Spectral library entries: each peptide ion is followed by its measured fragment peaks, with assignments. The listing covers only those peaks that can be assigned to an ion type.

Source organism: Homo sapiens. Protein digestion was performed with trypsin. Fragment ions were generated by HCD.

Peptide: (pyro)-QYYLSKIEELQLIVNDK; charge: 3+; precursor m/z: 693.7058
  [101.071,0.194] [imm Q]
  [102.055,0.108] [imm E]
  [129.102,0.670] [y_1-H2O]
  [130.086,0.148] [y_1-NH3]
  [136.076,1.000] [imm Y]
  [147.113,0.194] [y_1]
  [244.128,0.057] [y_2-H2O]
  [247.107,0.077] [a_2]
  [262.139,0.183] [y_2]
  [329.145,0.056] [int(VND)]
  [359.155,0.125] [y_3-NH3]
  [372.176,0.048] [int(IEE)]
  [376.182,0.279] [y_3]
  [410.171,0.050] [a_3]
  [438.165,0.154] [b_3]
  [475.251,0.369] [y_4]
  [588.334,0.255] [y_5]
  [638.273,0.060] [b_5]
  [701.419,0.166] [y_6]
  [812.448,0.085] [y_7-NH3]
  [829.466,0.053] [y_7]
  [879.450,0.048] [b_7]
Chance of being right: 99%

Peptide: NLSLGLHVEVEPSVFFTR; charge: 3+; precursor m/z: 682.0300
  [110.071,0.124] [imm H]
  [120.081,0.146] [imm F]
  [175.119,0.073] [y_1]
  [183.112,0.189] [int(LS-H2O)]
  [200.139,1.000] [a_2]
  [201.123,0.053] [int(LS)]
  [228.134,0.370] [b_2]
  [297.154,0.127] [b_3-H2O]
  [315.165,0.061] [b_3]
  [427.230,0.271] [y_7²⁺]
  [570.303,0.300] [y_4]
  [723.868,0.227] [y_12²⁺]
  [756.398,0.170] [y_6]
  [835.456,0.180] [y_7-H2O]
  [853.453,0.774] [y_7]
  [865.469,0.127] [y_15²⁺]
  [900.476,0.119] [y_16-NH3²⁺]
  [908.981,0.842] [y_16²⁺]
  [956.511,0.073] [y_17-H2O²⁺]
  [963.527,0.165] [b_9]
  [982.498,0.176] [y_8]
  [1081.571,0.198] [y_9]
  [1191.627,0.127] [b_11]
  [1210.608,0.268] [y_10]
  [1309.692,0.236] [y_11]
Chance of being right: 99%

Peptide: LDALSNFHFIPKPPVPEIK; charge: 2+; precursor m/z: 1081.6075
  [110.071,0.128] [imm H]
  [120.081,0.091] [imm F]
  [129.102,0.169] [y_1-H2O]
  [130.086,0.091] [y_1-NH3]
  [147.113,0.107] [y_1]
  [183.149,0.039] [int(IP-CO)]
  [211.143,0.042] [int(IP)]
  [227.102,0.088] [int(PE)]
  [229.118,0.042] [b_2]
  [260.196,0.188] [y_2]
  [294.182,0.102] [int(PPV)]
  [300.155,0.189] [b_3]
  [340.185,0.082] [int(PEI)]
  [371.228,0.043] [y_3-H2O]
  [486.291,1.000] [y_4]
  [701.421,0.040] [y_12²⁺]
  [761.380,0.100] [b_7]
  [779.464,0.684] [y_7]
  [838.958,0.046] [b_15²⁺]
  [870.449,0.080] [a_8]
  [875.486,0.051] [y_15²⁺]
  [898.440,0.323] [b_8]
  [952.012,0.044] [b_17²⁺]
  [967.545,0.115] [y_17²⁺]
  [968.045,0.227] [y_17²⁺+i]
  [1004.610,0.949] [y_9]
  [1008.545,0.039] [b_18²⁺]
  [1017.513,0.103] [a_9]
  [1045.509,0.434] [b_9]
  [1072.600,0.123] [precursor-H2O²⁺]
  [1073.095,0.259] [precursor-NH3²⁺]
  [1117.696,0.296] [y_10]
  [1158.591,0.589] [b_10]
  [1383.741,0.134] [b_12]
  [1401.817,0.155] [y_12]
  [1402.819,0.160] [y_12+i]
  [1676.915,0.275] [b_15]
Chance of being right: 99%

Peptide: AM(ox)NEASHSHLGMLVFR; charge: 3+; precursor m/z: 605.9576
  [110.071,0.298] [imm H]
  [120.081,1.000] [imm F]
  [155.081,0.147] [b_2-CH4SO]
  [175.119,0.439] [y_1]
  [219.079,0.188] [b_2]
  [322.186,0.143] [y_2]
  [421.254,0.145] [y_3]
  [534.339,0.189] [y_4]
  [598.820,0.168] [y_10²⁺]
  [677.852,0.320] [y_12²⁺]
  [742.377,0.195] [y_13²⁺]
  [790.887,0.229] [y_14-NH3²⁺]
  [799.397,0.556] [y_14²⁺]
  [972.539,0.255] [y_8]
  [1059.577,0.289] [y_9]
Chance of being right: 99%

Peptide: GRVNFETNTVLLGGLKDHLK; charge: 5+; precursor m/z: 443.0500
  [120.081,0.491] [imm F]
  [129.102,0.213] [y_1-H2O]
  [130.086,0.125] [y_1-NH3]
  [147.113,0.230] [y_1]
  [173.129,0.161] [int(TV-CO)]
  [197.103,0.112] [b_2-NH3]
  [198.088,0.073] [int(TN-H2O)]
  [199.180,0.297] [int(LL-CO)]
  [201.123,0.079] [int(TV)]
  [214.131,0.125] [b_2]
  [216.098,0.222] [int(TN)]
  [227.175,0.098] [int(LL)]
  [251.150,0.096] [int(HL)]
  [260.197,0.120] [y_2]
  [299.134,0.086] [int(TNT-H2O)]
  [313.195,0.069] [b_3]
  [317.145,0.070] [int(TNT)]
  [397.255,0.188] [y_3]
  [399.248,0.067] [a_4]
  [405.745,0.085] [y_7²⁺]
  [410.215,0.086] [b_4-NH3]
  [425.250,0.113] [y_8-H2O²⁺]
  [427.241,0.510] [b_4]
  [434.256,0.604] [y_8²⁺]
  [450.719,0.073] [b_8-H2O²⁺]
  [481.792,0.117] [y_9-H2O²⁺]
  [490.798,0.604] [y_9²⁺]
  [494.273,0.071] [y_4-H2O]
  [501.244,0.241] [b_9-H2O²⁺]
  [510.249,0.264] [b_9²⁺]
  [512.283,0.137] [y_4]
  [538.336,0.128] [y_10-H2O²⁺]
  [546.316,0.201] [a_5]
  [547.340,1.000] [y_10²⁺]
  [557.284,0.059] [b_5-NH3]
  [574.310,0.387] [b_5]
  [596.875,0.148] [y_11²⁺]
  [640.378,0.147] [y_5]
  [647.400,0.099] [y_12²⁺]
  [686.323,0.070] [b_6-NH3]
  [695.911,0.065] [y_13-NH3²⁺]
  [703.352,0.266] [b_6]
  [786.395,0.079] [b_7-H2O]
  [804.399,0.141] [b_7]
  [810.480,0.078] [y_7]
  [867.504,0.504] [y_8]
  [918.440,0.159] [b_8]
  [980.590,0.117] [y_9]
  [1001.482,0.080] [b_9-H2O]
Chance of being right: 99%